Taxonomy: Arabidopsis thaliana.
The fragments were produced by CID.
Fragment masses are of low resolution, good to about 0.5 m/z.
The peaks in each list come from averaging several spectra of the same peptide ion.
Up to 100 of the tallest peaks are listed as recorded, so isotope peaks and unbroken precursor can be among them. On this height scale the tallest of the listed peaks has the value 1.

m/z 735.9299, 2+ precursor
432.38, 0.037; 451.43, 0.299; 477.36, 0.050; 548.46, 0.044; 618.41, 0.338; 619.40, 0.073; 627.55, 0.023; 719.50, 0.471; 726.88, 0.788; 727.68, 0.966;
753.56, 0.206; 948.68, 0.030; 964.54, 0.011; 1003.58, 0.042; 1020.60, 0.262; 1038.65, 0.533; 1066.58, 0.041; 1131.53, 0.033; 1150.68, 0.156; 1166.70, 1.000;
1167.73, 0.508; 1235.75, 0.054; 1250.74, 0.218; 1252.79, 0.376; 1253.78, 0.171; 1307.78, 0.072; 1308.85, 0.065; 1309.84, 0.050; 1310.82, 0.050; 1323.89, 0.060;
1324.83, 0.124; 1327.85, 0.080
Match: (+304.21)-QANTPGFK(+304.21), good
Modified residues: an iTRAQ 8-plex tag on the N-terminus and an iTRAQ 8-plex tag on K8
Calculated mass: 1469.8452 Da
Intensity explained: 39%
Bonds covered: 4 of 7
Source protein: Serine hydroxymethyltransferase 4 (SHM4, O23254)
Position in protein: 305-312
Ion assignments: 451.43 is y1, 618.41 is b3, 619.40 is b3 iso1, 719.50 is b4, 726.88 is precursor-H2O++, 1003.58 is b7-NH3, 1020.60 is b7, 1038.65 is y7